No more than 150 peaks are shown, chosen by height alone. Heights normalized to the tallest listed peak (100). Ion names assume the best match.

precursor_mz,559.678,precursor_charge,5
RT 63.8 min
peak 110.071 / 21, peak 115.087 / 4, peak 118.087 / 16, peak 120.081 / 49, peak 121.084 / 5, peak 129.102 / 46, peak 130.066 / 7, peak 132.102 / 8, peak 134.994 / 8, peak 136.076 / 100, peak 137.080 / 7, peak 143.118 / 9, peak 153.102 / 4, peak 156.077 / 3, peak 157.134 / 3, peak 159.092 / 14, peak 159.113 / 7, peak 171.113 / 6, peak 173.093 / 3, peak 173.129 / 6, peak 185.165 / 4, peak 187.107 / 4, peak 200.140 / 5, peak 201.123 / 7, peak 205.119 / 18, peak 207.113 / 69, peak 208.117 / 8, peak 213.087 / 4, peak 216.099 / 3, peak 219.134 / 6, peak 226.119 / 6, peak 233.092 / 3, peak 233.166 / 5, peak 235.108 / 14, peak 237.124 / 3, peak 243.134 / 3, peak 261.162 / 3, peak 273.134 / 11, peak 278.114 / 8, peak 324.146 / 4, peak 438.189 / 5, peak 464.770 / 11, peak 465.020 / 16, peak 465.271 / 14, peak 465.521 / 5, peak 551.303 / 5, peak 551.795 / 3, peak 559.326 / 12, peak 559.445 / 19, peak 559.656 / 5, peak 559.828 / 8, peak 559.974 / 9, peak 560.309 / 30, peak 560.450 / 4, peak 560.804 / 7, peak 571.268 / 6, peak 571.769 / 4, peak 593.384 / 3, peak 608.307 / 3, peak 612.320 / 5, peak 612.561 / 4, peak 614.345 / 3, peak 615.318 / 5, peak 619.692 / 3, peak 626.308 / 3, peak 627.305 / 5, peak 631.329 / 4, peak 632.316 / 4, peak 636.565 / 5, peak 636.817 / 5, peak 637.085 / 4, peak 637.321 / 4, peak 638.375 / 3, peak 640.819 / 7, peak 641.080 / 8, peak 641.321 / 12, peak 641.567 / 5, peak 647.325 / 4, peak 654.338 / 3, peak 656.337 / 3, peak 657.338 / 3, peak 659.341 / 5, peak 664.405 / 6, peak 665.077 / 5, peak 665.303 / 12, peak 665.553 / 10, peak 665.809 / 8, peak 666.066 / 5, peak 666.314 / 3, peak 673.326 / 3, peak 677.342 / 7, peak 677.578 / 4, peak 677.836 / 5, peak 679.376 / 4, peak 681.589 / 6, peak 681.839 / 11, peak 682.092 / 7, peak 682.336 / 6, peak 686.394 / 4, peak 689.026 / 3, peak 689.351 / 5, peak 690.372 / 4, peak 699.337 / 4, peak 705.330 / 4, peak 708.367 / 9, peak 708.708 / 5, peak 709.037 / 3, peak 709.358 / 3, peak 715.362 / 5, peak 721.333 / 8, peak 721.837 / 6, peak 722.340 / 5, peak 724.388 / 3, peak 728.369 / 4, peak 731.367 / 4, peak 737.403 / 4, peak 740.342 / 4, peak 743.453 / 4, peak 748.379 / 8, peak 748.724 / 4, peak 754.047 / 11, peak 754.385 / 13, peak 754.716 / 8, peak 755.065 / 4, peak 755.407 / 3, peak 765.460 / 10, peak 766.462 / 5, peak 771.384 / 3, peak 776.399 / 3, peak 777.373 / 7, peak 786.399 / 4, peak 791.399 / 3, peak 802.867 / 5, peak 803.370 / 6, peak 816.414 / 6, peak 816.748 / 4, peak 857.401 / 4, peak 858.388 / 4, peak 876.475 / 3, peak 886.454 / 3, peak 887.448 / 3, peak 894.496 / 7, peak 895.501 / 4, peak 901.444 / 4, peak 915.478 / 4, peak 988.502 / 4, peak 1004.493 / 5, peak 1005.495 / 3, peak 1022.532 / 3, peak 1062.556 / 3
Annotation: 110.071 is immonium H, 118.087 is y1, 120.081 is immonium F, 121.084 is immonium F iso1, 136.076 is immonium Y, 137.080 is immonium Y iso1, 159.092 is immonium W, 173.093 is internal TA, 187.107 is y2-H2O, 200.140 is internal AK, 205.119 is y2, 207.113 is a2, 208.117 is a2 iso1, 213.087 is internal DP, 226.119 is internal PQ, 233.166 is internal LF-CO, 235.108 is b2, 261.162 is internal LF, 278.114 is internal YN, 324.146 is internal WH, 438.189 is internal NWH, 465.271 is y4, 551.303 is y10-H2O^2+, 551.795 is y10-NH3^2+, 659.341 is y17^3+, 664.405 is y6, 708.367 is y18^3+, 754.047 is y19^3+, 754.385 is y19^3+ iso1, 754.716 is y19^3+ iso2, 765.460 is y7, 766.462 is y7 iso1, 777.373 is b19^3+, 876.475 is y8-H2O, 894.496 is y8, 895.501 is y8 iso1, 915.478 is y16-NH3^2+, 988.502 is y17^2+
Interpretation: AYNWHFEVNDRKDPQETAKLFSV - very strong
Modifications: none | Chemical formula: C127H184N34O38 | Explained intensity: 42% | Bond coverage: 10 of 22 | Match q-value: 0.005 | Protein match: Major vault protein (MVP, Q14764) | Position in protein: 542-564 | Precursor neutral mass: 2793.354 Da | Order taken from the database: A1-Y2, N3-W4, E7-Q15, A18-K19, L20-F21

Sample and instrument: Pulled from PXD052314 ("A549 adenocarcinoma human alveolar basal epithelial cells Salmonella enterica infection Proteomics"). Species listed for the study: Escherichia coli and Homo sapiens. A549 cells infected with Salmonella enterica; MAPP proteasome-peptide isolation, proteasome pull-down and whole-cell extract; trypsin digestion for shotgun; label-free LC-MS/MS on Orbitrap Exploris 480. Sample details: strain: A549; material: cells. Digestion protocol: none (no protease). MS2 spectra: HCD, acquired on Orbitrap Exploris 480.